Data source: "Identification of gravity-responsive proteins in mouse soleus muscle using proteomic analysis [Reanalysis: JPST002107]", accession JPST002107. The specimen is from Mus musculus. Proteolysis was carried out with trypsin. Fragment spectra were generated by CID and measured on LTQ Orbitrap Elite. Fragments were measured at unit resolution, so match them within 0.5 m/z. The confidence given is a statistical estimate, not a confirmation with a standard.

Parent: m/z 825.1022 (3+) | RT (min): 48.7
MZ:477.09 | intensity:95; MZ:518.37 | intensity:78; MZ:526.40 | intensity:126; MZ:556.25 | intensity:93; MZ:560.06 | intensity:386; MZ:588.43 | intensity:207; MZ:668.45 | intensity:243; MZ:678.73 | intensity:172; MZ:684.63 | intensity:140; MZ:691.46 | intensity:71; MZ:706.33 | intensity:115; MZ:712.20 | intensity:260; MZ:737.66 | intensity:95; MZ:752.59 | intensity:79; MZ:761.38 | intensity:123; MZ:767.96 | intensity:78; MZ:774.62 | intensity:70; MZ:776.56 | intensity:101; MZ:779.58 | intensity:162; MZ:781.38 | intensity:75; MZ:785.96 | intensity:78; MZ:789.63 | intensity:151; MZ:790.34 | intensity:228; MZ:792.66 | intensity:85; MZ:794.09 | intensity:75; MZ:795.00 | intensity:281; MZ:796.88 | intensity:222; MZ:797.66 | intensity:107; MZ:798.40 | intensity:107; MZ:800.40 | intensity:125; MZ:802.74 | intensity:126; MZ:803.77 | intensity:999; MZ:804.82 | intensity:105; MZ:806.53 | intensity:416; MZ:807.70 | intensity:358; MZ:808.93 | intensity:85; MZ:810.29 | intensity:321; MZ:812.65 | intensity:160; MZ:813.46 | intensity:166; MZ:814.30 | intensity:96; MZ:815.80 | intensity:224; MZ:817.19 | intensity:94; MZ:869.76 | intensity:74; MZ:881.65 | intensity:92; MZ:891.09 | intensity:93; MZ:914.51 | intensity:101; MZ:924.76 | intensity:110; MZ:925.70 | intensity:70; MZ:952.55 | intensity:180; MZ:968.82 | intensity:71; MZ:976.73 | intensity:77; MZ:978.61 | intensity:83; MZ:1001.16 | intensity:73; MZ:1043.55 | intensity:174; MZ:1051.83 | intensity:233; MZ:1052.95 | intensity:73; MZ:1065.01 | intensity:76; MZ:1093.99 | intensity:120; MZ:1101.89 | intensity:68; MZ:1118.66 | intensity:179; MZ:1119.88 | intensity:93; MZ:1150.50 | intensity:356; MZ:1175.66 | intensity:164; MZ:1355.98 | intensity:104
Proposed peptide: KLVK(cam)EIIAVSC(cam)GPSQC(cam)QETIR
Reliability: 15%
Could also be: (cam)-KLVKEIIAVSC(cam)GPSQC(cam)QETIR [15%]; KLVKE(cam)IIAVSC(cam)GPSQC(cam)QETIR [15%]; K(cam)LVKEIIAVSC(cam)GPSQC(cam)QETIR [15%]; anything else [40%]
Peak assignments (top candidate):
477.09 → b8(2+)
518.37 → y4
526.40 → b4 or b9(2+)
560.06 → y9(2+)
588.43 → y10(2+)
668.45 → y11(2+)
678.73 → b12(2+)
752.59 → y13-H2O(2+)
796.88 → y14(2+)
806.53 → y6
881.65 → b7
914.51 → b16(2+)
924.76 → a8
978.61 → b17(2+)
1051.83 → b9
1052.95 → b9 13C
1093.99 → b19(2+)
1118.66 → y9
1150.50 → b20(2+)
1175.66 → y10
1355.98 → b12